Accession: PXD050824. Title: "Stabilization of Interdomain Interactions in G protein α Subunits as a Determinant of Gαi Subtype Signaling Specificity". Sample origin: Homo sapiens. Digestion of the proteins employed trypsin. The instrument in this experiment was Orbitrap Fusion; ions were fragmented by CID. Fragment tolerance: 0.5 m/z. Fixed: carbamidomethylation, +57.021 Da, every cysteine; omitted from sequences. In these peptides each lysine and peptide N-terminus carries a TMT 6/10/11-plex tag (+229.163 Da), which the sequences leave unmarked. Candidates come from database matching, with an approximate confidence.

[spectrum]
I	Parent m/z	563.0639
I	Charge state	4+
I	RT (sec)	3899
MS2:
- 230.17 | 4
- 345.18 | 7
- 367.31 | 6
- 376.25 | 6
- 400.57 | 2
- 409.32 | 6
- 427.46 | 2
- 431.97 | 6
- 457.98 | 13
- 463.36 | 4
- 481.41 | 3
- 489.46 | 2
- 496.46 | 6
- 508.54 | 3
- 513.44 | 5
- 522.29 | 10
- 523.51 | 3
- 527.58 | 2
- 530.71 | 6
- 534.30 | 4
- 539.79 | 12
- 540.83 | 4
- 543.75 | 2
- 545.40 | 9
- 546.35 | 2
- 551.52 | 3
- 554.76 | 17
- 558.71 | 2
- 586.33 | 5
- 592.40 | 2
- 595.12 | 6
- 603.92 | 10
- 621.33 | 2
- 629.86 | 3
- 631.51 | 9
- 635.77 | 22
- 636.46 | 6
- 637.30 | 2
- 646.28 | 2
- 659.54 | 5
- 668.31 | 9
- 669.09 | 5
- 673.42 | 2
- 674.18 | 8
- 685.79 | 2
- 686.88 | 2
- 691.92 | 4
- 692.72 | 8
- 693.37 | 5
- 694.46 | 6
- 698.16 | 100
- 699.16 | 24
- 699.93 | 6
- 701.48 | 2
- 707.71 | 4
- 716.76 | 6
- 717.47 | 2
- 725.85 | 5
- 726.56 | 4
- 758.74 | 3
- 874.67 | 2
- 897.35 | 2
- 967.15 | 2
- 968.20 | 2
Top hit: DLQGRDEQSEEKK [high, 99%]
PTMs: only the fixed ones
Molecular formula: C86[13C]12H164N23[15N]3O33
Calculated monoisotopic mass: 2248.2268 Da
Intensity explained: 23%
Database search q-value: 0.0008
From protein: Myosin-9 (MYH9, P35579)
Residues: 1572-1584
Taxon: Homo sapiens
Observed mass: 2248.226 Da
Order taken from the database: L2-R5, S9-E10, E11-K12
Ion assignments:
b1: 345.18
y1: 376.25
b6++: 457.98
b7++: 522.29
y5++: 539.79
y6++: 603.92
y12+++: 635.77
y7++: 668.31
b10++: 694.46
y8++: 725.85